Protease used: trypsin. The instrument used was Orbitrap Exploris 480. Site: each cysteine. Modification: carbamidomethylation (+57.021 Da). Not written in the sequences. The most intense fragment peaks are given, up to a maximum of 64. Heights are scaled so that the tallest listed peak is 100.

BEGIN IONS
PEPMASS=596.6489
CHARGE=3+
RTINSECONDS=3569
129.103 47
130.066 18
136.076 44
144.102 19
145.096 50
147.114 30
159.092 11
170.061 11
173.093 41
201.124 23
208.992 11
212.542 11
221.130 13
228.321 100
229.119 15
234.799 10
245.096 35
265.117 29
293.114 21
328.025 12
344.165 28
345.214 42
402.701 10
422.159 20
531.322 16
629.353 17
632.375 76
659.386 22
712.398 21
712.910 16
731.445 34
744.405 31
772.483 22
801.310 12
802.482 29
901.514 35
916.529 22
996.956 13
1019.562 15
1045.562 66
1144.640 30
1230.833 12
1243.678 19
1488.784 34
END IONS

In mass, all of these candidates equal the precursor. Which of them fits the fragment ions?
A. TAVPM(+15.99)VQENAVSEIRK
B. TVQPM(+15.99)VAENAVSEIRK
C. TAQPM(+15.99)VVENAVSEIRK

Option C: TAQPM(+15.99)VVENAVSEIRK.

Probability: 99%
Ion assignments: 147.114 y1+; 632.375 y5+; 731.445 y6+; 802.482 y7+; 916.529 y8+; 1045.562 y9+; 1144.640 y10+; 744.405 y13++; 173.093 b2+; 129.103 y1-H2O+; 712.398 y13-CH4SO++; 145.096 a2+; 344.165 internal PM(+15.99)V